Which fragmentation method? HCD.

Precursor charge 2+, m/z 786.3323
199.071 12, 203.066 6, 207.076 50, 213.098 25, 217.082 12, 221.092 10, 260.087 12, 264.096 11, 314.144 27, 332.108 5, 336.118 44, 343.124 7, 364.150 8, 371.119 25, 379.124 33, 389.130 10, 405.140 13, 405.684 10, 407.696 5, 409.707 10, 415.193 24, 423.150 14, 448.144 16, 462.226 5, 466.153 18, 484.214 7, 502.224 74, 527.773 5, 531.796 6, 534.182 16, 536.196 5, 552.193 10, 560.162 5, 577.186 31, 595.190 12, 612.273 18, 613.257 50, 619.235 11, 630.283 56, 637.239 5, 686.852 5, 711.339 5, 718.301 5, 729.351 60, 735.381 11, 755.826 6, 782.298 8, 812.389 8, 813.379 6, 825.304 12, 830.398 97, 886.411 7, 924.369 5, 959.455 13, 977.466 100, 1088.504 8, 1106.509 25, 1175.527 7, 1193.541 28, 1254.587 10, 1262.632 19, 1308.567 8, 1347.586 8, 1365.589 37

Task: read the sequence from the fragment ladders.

Precursor at m/z 786.3323 and 2+, hence neutral mass 1570.650 Da.

y-ion series, C-terminus onward, starting at 19.018 (water plus a proton):
y2 213.098: +194.080 = a gap that may be G + H (this step gives no order)
y3 314.144: +101.046 = T
y4 415.193: +101.049 = T
y5 502.224: +87.031 = S
y6 630.283: +128.059 = Q
y7 729.351: +99.068 = V
y8 830.398: +101.047 = T
y9 977.466: +147.068 = F
y10 1106.509: +129.043 = E
y11 1193.541: +87.032 = S
y12 1308.567: +115.026 = D
y13 1365.589: +57.022 = G
From the end of the y ladder to the whole peptide (MH+): 206.07 = Y with the terminal +43.01

b ladder from the N-terminus, baseline proton = 1.007:
b1 207.076: +206.069 = Y with the terminal +43.01
b2 264.096: +57.020 = G
b3 379.124: +115.028 = D
b4 466.153: +87.029 = S

What the steps support is [Carbamyl]-YGDSEFTVQSTT[194.080]; they leave the rest open.

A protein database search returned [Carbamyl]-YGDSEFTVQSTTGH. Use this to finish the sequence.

GH accounts for the 194.080 gap (calc. 194.080).
Whole peptide: calculated 1570.654 Da, measured 1570.650.

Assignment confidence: near certain, 99%
Identified fragments: 213.098: y(2), 314.144: y(3), 415.193: y(4), 502.224: y(5), 630.283: y(6), 729.351: y(7), 830.398: y(8), 977.466: y(9), 1106.509: y(10), 1193.541: y(11), 1308.567: y(12), 1365.589: y(13), 207.076: b(1), 264.096: b(2), 379.124: b(3), 466.153: b(4), 484.214: y(5)-H2O, 612.273: y(6)-H2O, 613.257: y(6)-NH3, 711.339: y(7)-H2O, 812.389: y(8)-H2O, 813.379: y(8)-NH3, 959.455: y(9)-H2O, 1088.504: y(10)-H2O, 1175.527: y(11)-H2O, 1347.586: y(13)-H2O, 448.144: b(4)-H2O, 577.186: b(5)-H2O, 825.304: b(7)-H2O, 924.369: b(8)-H2O, 199.071: internal SE-H2O, 203.066: internal DS, 217.082: internal SE, 260.087: internal GDS, 332.108: internal DSE, 364.150: internal SEF, 389.130: internal GDSE